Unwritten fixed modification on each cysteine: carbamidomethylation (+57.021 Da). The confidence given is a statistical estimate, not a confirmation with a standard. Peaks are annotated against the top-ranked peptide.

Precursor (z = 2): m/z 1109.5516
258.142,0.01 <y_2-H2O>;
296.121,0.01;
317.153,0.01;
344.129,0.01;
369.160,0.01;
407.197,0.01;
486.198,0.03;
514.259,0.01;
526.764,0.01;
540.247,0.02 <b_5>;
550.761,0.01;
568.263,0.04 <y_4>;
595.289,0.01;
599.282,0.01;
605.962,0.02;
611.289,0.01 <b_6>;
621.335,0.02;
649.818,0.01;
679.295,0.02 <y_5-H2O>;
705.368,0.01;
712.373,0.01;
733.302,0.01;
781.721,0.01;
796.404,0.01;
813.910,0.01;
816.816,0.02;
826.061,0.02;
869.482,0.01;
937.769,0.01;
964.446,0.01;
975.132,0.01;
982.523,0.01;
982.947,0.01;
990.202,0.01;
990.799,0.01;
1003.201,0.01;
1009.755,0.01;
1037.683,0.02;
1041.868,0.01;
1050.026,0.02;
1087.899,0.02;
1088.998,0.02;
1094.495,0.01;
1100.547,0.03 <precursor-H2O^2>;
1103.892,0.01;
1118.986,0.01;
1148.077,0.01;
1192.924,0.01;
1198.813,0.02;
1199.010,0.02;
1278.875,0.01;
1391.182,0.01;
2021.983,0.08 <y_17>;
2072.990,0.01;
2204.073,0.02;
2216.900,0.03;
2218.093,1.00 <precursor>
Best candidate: PVPMDAALNKEELLEYEEK
Match confidence: 0.60

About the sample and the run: Origin (species): Homo sapiens. Sample conditions: strain: Caco-2; material: cells. The peptides come from proteins digested with trypsin. The mass spectrometer was Q Exactive. Fragment peaks have been charge-reduced to 1+ wherever their charge could be determined.